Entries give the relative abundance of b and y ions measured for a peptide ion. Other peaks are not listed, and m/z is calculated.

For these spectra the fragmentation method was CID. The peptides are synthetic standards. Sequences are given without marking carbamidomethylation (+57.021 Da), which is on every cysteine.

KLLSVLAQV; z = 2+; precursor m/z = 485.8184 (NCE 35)
242.186 7 b2
246.145 26 y2
271.189 1 b5++
317.182 24 y3
355.270 36 b3
363.250 32 b7++
427.279 100 b8++
430.266 62 y4
442.302 13 b4
529.334 8 y5
541.371 81 b5
616.366 20 y6
654.455 61 b6
725.492 51 b7
729.451 8 y7
842.535 1 y8
853.551 62 b8

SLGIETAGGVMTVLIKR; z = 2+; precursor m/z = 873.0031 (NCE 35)
258.145 2 b3
303.214 4 y2
371.229 2 b4
416.298 6 y3
480.307 4 y8++
500.271 3 b5
508.818 1 y9++
529.382 14 y4
537.329 2 y10++
572.847 2 y11++
601.319 2 b6
623.371 6 y12++
628.450 9 y5
672.356 3 b7
687.892 16 y13++
729.378 18 b8
729.498 18 y6
744.434 8 y14++
772.945 44 y15++
786.399 2 b9
829.487 2 y16++
860.539 23 y7
885.468 3 b10
959.607 14 y8
1016.508 36 b11
1016.628 36 y9
1073.650 100 y10
1117.556 1 b12
1144.687 47 y11
1216.624 1 b13
1245.735 43 y12
1329.708 2 b14
1374.777 30 y13
1442.792 1 b15
1487.861 1 y14
1544.883 2 y15
1570.887 1 b16

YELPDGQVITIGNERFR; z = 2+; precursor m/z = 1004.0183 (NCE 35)
293.113 1 b2
322.187 1 y2
406.197 1 b3
478.288 2 y3
496.767 1 y8++
503.250 1 b4
553.309 1 y9++
602.844 1 y10++
607.331 1 y4
618.277 1 b5
675.298 1 b6
695.383 100 y12++
721.374 1 y5
752.897 11 y13++
778.395 2 y6
801.423 5 y14++
803.357 1 b7
843.428 1 b15++
857.965 4 y15++
891.480 1 y7
902.425 2 b8
922.487 1 y16++
992.527 1 y8
1015.509 1 b9
1105.611 1 y9
1116.557 1 b10
1204.680 1 y10
1229.641 1 b11
1286.663 1 b12
1332.738 1 y11
1389.760 1 y12
1400.706 1 b13
1504.787 1 y13
1529.748 1 b14
1601.839 1 y14
1685.849 1 b15
1832.918 1 b16

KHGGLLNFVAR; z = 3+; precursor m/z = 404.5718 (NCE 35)
162.095 1 b3++
173.116 2 y3++
175.119 7 y1
190.606 1 b4++
246.156 78 y2
247.148 13 b5++
266.161 6 b2
303.672 78 y5++
303.690 78 b6++
323.183 2 b3
345.224 100 y3
360.711 31 b7++
380.204 1 b4
416.756 5 y7++
434.245 35 b8++
445.266 1 y8++
473.777 6 y9++
483.780 22 b9++
492.293 81 y4
493.288 36 b5
519.298 3 b10++
542.307 13 y10++
606.336 80 y5
606.372 80 b6
719.420 2 y6
720.415 11 b7
867.484 2 b8
889.525 1 y8

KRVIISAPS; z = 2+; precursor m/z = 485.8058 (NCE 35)
203.103 60 y2
249.182 1 b4++
274.140 4 y3
285.203 1 b2
305.724 1 b5++
349.240 1 b6++
361.172 2 y4
384.758 6 b7++
433.285 16 b8++
474.256 2 y5
497.356 5 b4
587.340 1 y6
610.440 17 b5
686.408 1 y7
697.472 7 b6
768.509 100 b7
842.509 1 y8
865.562 1 b8

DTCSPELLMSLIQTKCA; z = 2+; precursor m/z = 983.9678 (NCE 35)
377.113 3 b3
378.181 18 y3
464.145 8 b4
479.228 26 y4
526.267 4 y9++
561.197 1 b5
607.287 46 y5
639.351 6 y11++
690.240 8 b6
720.371 57 y6
752.399 20 y13++
795.915 14 y14++
803.324 26 b7
833.455 28 y7
859.429 10 b15++
875.930 22 y15++
916.408 41 b8
920.487 80 y8
926.454 27 y16++
939.444 100 b16++
1047.448 37 b9
1051.527 71 y9
1134.481 17 b10
1164.612 49 y10
1247.565 26 b11
1277.696 16 y11
1360.649 67 b12
1406.738 3 y12
1488.707 20 b13
1503.791 46 y13
1589.755 23 b14
1590.823 30 y14
1717.850 22 b15
1750.854 1 y15

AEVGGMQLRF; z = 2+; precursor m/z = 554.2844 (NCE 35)
166.086 13 y1
201.087 13 b2
300.155 6 b3
322.187 8 y2
347.689 2 y5++
357.177 3 b4
376.200 1 y6++
414.198 3 b5
435.271 8 y3
454.245 40 y8++
471.745 81 b9++
518.766 7 y9++
545.239 100 b6
563.330 6 y4
673.297 3 b7
694.370 5 y5
751.392 11 y6
786.381 4 b8
808.413 28 y7
907.482 12 y8
942.483 13 b9

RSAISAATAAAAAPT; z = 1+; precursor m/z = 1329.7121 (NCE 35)
428.262 1 b4
515.294 4 b5
586.331 4 b6
657.368 5 b7
758.416 9 b8
815.426 2 y10
829.453 14 b9
900.490 27 b10
902.458 2 y11
971.527 32 b11
1015.542 3 y12
1042.564 52 b12
1086.579 5 y13
1113.601 100 b13
1210.654 51 b14

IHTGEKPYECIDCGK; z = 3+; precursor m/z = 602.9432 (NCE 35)
182.586 1 y3++
204.134 1 y2
205.113 1 b4++
240.100 1 y4++
251.150 28 b2
269.635 1 b5++
296.642 1 y5++
333.682 1 b6++
352.198 3 b3
364.165 18 y3
376.657 1 y6++
382.208 1 b7++
409.219 1 b4
441.178 1 y7++
479.192 3 y4
522.710 1 y8++
528.261 2 b9++
538.262 1 b5
571.236 9 y9++
592.276 15 y5
608.277 1 b10++
664.819 1 b11++
666.357 1 b6
728.316 31 y12++
752.307 6 y6
763.410 1 b7
778.840 100 y13++
830.858 4 b14++
847.369 1 y14++
881.349 3 y7
926.473 1 b8
1044.412 1 y8
1055.516 1 b9
1141.465 6 y9
1215.546 1 b10
1269.560 1 y10
1328.630 1 b11
1398.603 1 y11
1443.657 1 b12
1455.624 1 y12